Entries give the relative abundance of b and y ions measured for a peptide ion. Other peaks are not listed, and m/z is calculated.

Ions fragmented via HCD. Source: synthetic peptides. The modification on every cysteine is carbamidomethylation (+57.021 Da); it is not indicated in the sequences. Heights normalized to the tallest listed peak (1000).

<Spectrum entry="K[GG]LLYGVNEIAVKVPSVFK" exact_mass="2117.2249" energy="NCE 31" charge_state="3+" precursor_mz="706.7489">
<mz>882.009 825.467 577.334 743.935 974.603 469.313 804.498 356.229 676.403 903.566 1031.552 294.181 147.113 665.890 632.377 938.551 788.466 1087.687 544.347 516.280 487.805 902.509 452.287 689.398 715.424 771.456 1330.773 402.753 1215.673 1314.742 451.758 572.822 608.869 913.033 1144.636 480.282 393.250 608.340 657.874 863.499 197.128</mz>
<rel_int>1000 710 620 560 520 480 390 340 340 270 270 260 230 190 180 180 160 150 140 130 90 90 70 70 70 60 60 50 50 50 40 40 40 40 40 30 20 20 20 20 10</rel_int>
<label>"y16 2+" "y15 2+" "y5" "y14 2+" "y9" "b3" "y7" "b2" "y6" "y8" "b8" "y2" "y1" "y12 2+" "b4" "y17 2+" "b6" "y10" "y10 2+" "b8 2+" "y9 2+" "b7" "y8 2+" "b5" "y13 2+" "b13 2+" "y12" "y7 2+" "b10" "b11" "b7 2+" "b9 2+" "y11 2+" "b16 2+" "b9" "y4" "y3" "b10 2+" "b11 2+" "b15 2+" "y3 2+"</label>
</Spectrum>

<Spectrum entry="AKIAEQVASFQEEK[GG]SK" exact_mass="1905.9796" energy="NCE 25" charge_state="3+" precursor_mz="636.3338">
<mz>734.368 862.427 605.325 740.430 898.499 641.362 811.467 854.431 1096.527 505.251 200.139 548.767 476.283 1009.495 797.889 234.145 431.717 587.317 370.719 449.753 584.286 1045.568 1167.564 406.237 716.359 313.223 321.184 513.303 651.838 837.428 147.113 384.261 697.849 762.370 633.820 523.287 1173.626 367.688 880.944 1266.632</mz>
<rel_int>1000 620 490 440 430 370 370 360 360 330 290 250 240 200 190 180 180 170 160 160 160 160 160 150 120 110 110 110 90 90 80 80 70 70 60 50 40 30 30 30</rel_int>
<label>"y5" "y6" "y4" "b7" "b9" "b6" "b8" "y14 2+" "y8" "y7 2+" "b2" "y8 2+" "y3" "y7" "y13 2+" "y2" "y6 2+" "b11 2+" "b7 2+" "b9 2+" "y9 2+" "b10" "y9" "b8 2+" "b13 2+" "b3" "b6 2+" "b5" "b12 2+" "b14 2+" "y1" "b4" "y11 2+" "y12 2+" "y10 2+" "b10 2+" "b11" "y5 2+" "b15 2+" "y10"</label>
</Spectrum>

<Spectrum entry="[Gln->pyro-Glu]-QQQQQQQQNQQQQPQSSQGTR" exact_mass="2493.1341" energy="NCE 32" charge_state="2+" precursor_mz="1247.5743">
<mz>860.422 368.156 988.481 496.215 624.274 635.311 333.188 548.279 752.332 1116.539 1486.699 240.098 1244.598 461.247 880.391 1372.656 1614.758 175.119 1008.449 1250.551 1122.492 1742.816 276.167 763.369 1378.609 1870.875 1506.668</mz>
<rel_int>1000 200 190 170 170 160 130 110 110 110 100 90 90 80 70 60 60 50 50 50 40 40 30 20 20 20 10</rel_int>
<label>"y8" "b3" "y9" "b4" "b5" "y6" "y3" "y5" "b6" "y10" "y13" "b2" "y11" "y4" "b7" "y12" "y14" "y1" "b8" "b10" "b9" "y15" "y2" "y7" "b11" "y16" "b12"</label>
</Spectrum>

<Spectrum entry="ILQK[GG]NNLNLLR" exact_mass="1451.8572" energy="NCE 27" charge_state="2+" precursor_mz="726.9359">
<mz>856.500 1098.638 613.852 670.394 1226.696 175.119 515.330 288.203 227.175 742.457 355.234 597.372 401.287 549.823 628.414 938.542 1052.585 1278.753 1165.669 825.458 1339.781 711.415</mz>
<rel_int>1000 890 860 740 550 410 410 310 290 290 240 190 170 170 170 110 100 100 90 70 50 40</rel_int>
<label>"y7" "y8" "y9 2+" "y10 2+" "y9" "y1" "y4" "y2" "b2" "y6" "b3" "b4" "y3" "y8 2+" "y5" "b7" "b8" "b10" "b9" "b6" "y10" "b5"</label>
</Spectrum>

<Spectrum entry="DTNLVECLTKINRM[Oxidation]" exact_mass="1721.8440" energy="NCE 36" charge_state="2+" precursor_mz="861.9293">
<mz>331.125 444.209 1180.581 217.082 436.197 549.281 778.424 1051.539 543.277 677.376 891.508 526.273 1279.650 166.053 590.794 640.328 322.154 753.892 804.416 672.320 696.871 832.351</mz>
<rel_int>1000 650 220 210 180 170 160 130 120 100 90 80 80 70 70 70 40 30 30 20 20 20</rel_int>
<label>"b3" "b4" "y9" "b2" "y3" "y4" "y6" "y8" "b5" "y5" "y7" "y8 2+" "y10" "y1" "y9 2+" "y10 2+" "y2" "y12 2+" "y13 2+" "b6" "y11 2+" "b7"</label>
</Spectrum>

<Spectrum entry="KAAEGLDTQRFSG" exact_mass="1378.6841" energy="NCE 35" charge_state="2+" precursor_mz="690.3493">
<mz>980.480 1180.559 695.347 1251.596 1109.522 810.374 923.458 200.139 271.176 594.299 466.241 685.352 400.219 570.325 163.071 535.783 457.241 609.317 310.140 652.833 914.458 555.265</mz>
<rel_int>1000 850 750 700 438 413 175 150 113 113 88 75 62 62 50 50 38 38 25 25 25 13</rel_int>
<label>"y9" "y11" "y6" "y12" "y10" "y7" "y8" "b2" "b3" "y5" "y4" "b7" "b4" "b6" "y2" "b10 2+" "b5" "b11 2+" "y3" "b12 2+" "b9" "y10 2+"</label>
</Spectrum>

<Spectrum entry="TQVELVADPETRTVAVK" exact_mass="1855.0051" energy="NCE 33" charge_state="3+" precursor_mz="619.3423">
<mz>230.114 500.793 1000.579 813.957 643.359 147.113 764.422 699.901 593.825 1186.643 329.182 1115.605 246.181 558.306 317.218 458.225 774.483 1285.711 855.457 387.745 571.309 903.526 1398.795 517.334 670.346</mz>
<rel_int>1000 850 640 390 320 280 280 260 220 200 180 140 110 90 80 70 60 60 50 30 20 20 20 10 10</rel_int>
<label>"b2" "y9 2+" "y9" "y15 2+" "y12 2+" "y1" "y14 2+" "y13 2+" "y11 2+" "y11" "b3" "y10" "y2" "y10 2+" "y3" "b4" "y7" "y12" "b16 2+" "y7 2+" "b5" "y8" "y13" "y5" "b12 2+"</label>
</Spectrum>

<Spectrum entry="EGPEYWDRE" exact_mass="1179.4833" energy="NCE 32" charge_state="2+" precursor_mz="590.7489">
<mz>605.268 768.331 497.717 897.374 419.188 304.162 994.427 284.124 1051.448 148.060 526.228 187.071 413.167 576.230</mz>
<rel_int>1000 840 380 320 280 200 90 70 50 40 30 20 10 10</rel_int>
<label>"y4" "y5" "y7 2+" "y6" "y3" "y2" "y7" "b3" "y8" "y1" "y8 2+" "b2" "b4" "b5"</label>
</Spectrum>

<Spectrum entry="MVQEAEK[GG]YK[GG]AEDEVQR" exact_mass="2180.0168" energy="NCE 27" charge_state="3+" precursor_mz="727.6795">
<mz>846.395 847.411 975.961 911.932 775.358 231.116 747.371 646.315 1088.533 626.302 811.892 1251.596 544.770 1025.495 359.175 531.289 402.246 488.217 175.119 303.178 559.254 668.322 1093.498 688.297 930.435</mz>
<rel_int>1000 780 630 620 450 400 350 330 300 280 270 250 240 240 230 170 110 110 90 90 80 70 70 50 50</rel_int>
<label>"y7" "y12 2+" "y14 2+" "y13 2+" "y6" "b2" "y10 2+" "y5" "y8" "y9 2+" "y11 2+" "y9" "y8 2+" "y15 2+" "b3" "y4" "y3" "b4" "y1" "y2" "b5" "b9 2+" "b8" "b6" "b7"</label>
</Spectrum>